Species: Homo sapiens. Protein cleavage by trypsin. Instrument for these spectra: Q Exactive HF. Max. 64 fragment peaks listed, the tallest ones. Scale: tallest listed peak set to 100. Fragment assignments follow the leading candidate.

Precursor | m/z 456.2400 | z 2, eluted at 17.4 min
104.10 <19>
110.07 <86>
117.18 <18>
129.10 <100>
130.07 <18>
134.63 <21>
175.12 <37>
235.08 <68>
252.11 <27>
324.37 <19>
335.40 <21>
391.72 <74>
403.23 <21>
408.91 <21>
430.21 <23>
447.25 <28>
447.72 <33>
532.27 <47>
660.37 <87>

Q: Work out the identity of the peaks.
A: y1 175.12, y3 403.23, y4 532.27, y5 660.37, b2 252.11, b2-17 235.08, prec-17(2+) 447.72, imm(H) 110.07

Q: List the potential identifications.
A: NHKEVER
How sure: 0.98

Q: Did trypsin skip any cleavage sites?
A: 1 altogether: after K3.

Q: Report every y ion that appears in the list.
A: y1, y3, y4 and y5.

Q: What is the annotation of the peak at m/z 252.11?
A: The signal at m/z 252.11 is annotated b2: the first 2 residues (NH), charge 1+.

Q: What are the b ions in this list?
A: b2.